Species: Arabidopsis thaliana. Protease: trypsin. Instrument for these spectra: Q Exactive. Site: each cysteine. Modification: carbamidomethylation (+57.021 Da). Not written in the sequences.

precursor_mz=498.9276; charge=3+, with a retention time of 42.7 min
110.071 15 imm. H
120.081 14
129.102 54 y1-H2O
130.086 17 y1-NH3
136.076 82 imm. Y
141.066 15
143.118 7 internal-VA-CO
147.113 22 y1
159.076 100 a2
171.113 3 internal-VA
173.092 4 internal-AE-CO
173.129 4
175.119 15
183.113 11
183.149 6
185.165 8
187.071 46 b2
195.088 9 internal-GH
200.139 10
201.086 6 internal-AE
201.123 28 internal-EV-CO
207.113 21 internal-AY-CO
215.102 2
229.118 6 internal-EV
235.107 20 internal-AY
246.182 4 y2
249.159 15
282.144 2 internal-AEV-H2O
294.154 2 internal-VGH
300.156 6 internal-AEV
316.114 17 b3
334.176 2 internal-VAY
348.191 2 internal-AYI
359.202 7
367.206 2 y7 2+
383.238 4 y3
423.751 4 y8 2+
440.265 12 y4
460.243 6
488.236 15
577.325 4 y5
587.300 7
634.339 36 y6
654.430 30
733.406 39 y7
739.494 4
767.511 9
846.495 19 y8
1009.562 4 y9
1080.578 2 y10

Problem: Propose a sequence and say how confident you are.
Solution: DAEVAYIVGHGHVK
Estimated probability: 99%

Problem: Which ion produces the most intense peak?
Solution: The ion at m/z 159.076 is a2, corresponding to the first 2 residues (DA), charge 1+, minus CO.